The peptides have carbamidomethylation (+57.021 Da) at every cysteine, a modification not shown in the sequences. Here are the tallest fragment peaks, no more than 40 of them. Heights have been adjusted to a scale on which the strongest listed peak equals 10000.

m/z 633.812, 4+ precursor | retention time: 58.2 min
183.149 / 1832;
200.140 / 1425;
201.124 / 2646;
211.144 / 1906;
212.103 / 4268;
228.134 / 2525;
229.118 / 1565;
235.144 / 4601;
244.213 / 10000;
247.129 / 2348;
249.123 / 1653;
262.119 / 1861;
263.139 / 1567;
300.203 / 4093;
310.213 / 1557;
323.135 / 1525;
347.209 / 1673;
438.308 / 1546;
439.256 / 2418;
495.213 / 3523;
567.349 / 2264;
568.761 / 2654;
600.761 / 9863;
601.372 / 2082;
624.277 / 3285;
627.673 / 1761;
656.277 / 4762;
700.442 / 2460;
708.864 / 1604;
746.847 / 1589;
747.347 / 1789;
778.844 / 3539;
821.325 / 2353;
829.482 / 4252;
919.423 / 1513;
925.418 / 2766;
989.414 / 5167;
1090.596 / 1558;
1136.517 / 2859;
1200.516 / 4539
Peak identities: 821.325 y6 | 989.414 y8 +PA | 495.213 y8++ | 1200.516 y10 +PN | 600.761 y10++ | 778.844 y14++ | 263.139 b2 +YV | 601.372 b5 +KPI | 700.442 b6 +V | 829.482 b7 +E | 1090.596 b10 +FGG | 925.418 y8-CH4SO | 1136.517 y10-CH4SO | 568.761 y10-CH4SO++ | 656.277 y11-H2O++ | 746.847 y14-CH4SO++ | 235.144 a2 | 183.149 PI-CO internal | 201.124 VE-CO internal | 211.144 PI internal | 212.103 PN internal | 228.134 GGI internal | 229.118 VE internal | 262.119 FGG internal | 310.213 PIV internal | 438.308 VKPI internal | 439.256 PIVE internal | 747.347 y14-CH4SO++ 13C
Top hit: YVKPIVEFGGIEPNPAHETCM(ox)K, probability 0.90
Chemical formula: C113H174N28O34S2
Calculated mass: 2531.2189 Da
Intensity explained: 72%
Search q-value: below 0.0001
Species: Entamoeba histolytica

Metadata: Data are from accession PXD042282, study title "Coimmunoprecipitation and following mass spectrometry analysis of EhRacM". This sample is of Entamoeba histolytica HM-1:IMSS origin. The sample: strain: HM-1:IMSS; material: trophozoites; genotype: HA-EhRacM overexpression; treatment: DSP crosslinking; medium: BIS medium; extract: anti-HA co-immunoprecipitation eluate. Peptides were generated by digestion with trypsin. Recorded on Orbitrap Fusion Lumos.